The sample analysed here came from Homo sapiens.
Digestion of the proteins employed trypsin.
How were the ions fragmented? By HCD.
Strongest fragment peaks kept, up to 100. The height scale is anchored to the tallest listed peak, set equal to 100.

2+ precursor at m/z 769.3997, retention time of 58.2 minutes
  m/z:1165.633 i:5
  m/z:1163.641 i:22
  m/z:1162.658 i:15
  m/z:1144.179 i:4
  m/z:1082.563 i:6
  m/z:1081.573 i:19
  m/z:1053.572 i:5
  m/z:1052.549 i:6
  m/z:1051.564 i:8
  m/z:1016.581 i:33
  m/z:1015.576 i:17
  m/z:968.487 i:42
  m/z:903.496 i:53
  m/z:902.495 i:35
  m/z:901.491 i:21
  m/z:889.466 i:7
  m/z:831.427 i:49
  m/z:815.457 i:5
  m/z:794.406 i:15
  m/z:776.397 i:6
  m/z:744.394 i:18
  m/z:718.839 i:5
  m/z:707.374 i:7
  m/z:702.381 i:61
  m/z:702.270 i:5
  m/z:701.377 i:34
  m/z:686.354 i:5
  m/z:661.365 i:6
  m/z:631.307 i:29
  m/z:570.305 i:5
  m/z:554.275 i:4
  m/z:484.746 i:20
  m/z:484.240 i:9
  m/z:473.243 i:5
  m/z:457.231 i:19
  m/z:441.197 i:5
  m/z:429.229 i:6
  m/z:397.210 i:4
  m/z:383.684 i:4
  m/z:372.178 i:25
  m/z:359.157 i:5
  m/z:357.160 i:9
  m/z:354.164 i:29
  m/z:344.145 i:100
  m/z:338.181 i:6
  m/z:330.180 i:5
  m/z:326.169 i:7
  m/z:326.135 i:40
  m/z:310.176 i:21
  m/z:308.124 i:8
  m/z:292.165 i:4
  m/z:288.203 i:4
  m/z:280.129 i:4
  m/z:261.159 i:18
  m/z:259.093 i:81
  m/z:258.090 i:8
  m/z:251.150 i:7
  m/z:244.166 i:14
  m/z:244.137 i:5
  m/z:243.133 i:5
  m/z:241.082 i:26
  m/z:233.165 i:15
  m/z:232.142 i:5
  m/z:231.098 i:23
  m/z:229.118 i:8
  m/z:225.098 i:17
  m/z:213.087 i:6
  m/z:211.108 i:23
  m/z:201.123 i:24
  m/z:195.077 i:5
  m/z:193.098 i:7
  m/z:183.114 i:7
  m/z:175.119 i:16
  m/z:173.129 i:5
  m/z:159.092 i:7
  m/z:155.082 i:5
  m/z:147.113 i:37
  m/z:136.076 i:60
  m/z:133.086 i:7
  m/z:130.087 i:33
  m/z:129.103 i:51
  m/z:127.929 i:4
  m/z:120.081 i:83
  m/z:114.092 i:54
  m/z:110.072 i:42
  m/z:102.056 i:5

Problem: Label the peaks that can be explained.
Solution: 344.15: b3, 120.08: imm. F, 136.08: imm. Y, 114.09: a1, 129.10: y1-H2O, 831.43: y7, 110.07: imm. H, 968.49: y8, 326.14: b3-H2O, 147.11: y1, 130.09: y1-NH3, 631.31: y5, 201.12: a2, 211.11: b2-H2O, 310.18: y2, 484.75: y8²⁺, 1081.57: y9, 457.23: b4, 744.39: y6, 261.16: int. IF, 225.10: int. HS, 233.17: int. IF-CO, 794.41: b7, 484.24: y4, 229.12: b2, 707.37: b6, 251.15: int. LH, 776.40: b7-H2O, 338.18: int. LHS, 292.17: y2-H2O, 397.21: y3

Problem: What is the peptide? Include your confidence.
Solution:
1) [+42.0106]-VSDILHSIFSSYK (near certain)

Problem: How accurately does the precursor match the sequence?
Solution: Calc. m/z 769.3985, error +1.6 ppm.

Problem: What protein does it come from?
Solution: Importin-5 (IPO5, O00410), residues 842 to 854.

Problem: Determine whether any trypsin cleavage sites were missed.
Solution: There are none.